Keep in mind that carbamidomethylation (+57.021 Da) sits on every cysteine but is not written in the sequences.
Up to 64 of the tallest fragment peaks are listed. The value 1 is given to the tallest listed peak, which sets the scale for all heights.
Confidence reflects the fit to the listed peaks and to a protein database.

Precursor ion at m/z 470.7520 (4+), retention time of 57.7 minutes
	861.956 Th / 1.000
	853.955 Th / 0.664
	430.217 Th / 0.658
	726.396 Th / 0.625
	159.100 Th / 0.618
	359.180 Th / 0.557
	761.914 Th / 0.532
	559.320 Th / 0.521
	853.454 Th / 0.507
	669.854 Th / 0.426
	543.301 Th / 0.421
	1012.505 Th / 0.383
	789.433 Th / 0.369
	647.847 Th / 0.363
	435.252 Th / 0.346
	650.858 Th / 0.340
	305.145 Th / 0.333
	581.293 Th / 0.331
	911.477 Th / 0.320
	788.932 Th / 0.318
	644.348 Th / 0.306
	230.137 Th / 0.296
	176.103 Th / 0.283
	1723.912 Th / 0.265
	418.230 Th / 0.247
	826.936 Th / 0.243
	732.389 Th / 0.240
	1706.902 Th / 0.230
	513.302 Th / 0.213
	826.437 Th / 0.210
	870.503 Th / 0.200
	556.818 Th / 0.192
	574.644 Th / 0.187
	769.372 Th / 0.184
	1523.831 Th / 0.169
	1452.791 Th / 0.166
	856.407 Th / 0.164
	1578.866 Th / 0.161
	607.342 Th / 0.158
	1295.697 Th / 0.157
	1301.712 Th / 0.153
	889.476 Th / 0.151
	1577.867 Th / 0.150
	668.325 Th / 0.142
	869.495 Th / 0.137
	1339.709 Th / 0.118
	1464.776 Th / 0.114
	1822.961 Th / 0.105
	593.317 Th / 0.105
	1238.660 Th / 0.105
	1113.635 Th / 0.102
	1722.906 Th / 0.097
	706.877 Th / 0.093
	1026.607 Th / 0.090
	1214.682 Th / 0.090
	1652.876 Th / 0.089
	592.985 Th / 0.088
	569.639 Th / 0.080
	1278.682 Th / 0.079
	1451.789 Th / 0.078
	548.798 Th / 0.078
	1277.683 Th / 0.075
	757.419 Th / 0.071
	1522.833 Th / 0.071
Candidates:
* SAELYSTSRKPTIAEAR 0.99
Mass error: -0.6 ppm; Intensity explained: 84%; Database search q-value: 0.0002; From protein: Centrosomal protein of 170 kDa protein B (Cep170b, Q80U49); Taxon: Mus musculus; Neutral mass: 1878.979 Da
Fragment ions: 159.100 z1; 176.103 c2; 230.137 z2; 305.145 c3; 359.180 z3; 418.230 c4; 430.217 z4; 435.252 z8(2+); 513.302 z9(2+); 543.301 z5; 556.818 z10(2+); 559.320 y5; 581.293 c5; 592.985 z16(3+); 593.317 z16(3+) M+1; 607.342 z11(2+); 644.348 z6; 650.858 z12(2+); 668.325 c6; 669.854 c12(2+); 726.396 c13(2+); 732.389 z13(2+); 757.419 y7; 761.914 c14(2+); 769.372 c7; 788.932 z14(2+); 789.433 z14(2+) M+1; 826.437 c15(2+); 826.936 c15(2+) M+1; 853.454 z15(2+); 853.955 z15(2+) M+1; 856.407 c8; 861.956 c16(2+); 869.495 z8; 870.503 z8+H; 1012.505 c9; 1026.607 z9+H; 1113.635 z10+H; 1214.682 z11+H; 1301.712 z12+H; 1451.789 c13; 1464.776 z13+H; 1522.833 c14; 1577.867 z14+H; 1578.866 z14+H M+1; 1706.902 z15+H; 1722.906 c16

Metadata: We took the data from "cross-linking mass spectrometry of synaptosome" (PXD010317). The sample was taken from Mus musculus. Recorded for this sample: run type: fraction series; strain: C57BL/6; material: hippocampus; extract: synaptosome fraction; treatment: DSSO cross-linking; fraction: SCX fraction 18. Enzymatic digestion was performed using trypsin. The instrument was LTQ Orbitrap Elite, and the fragmentation method was ETD.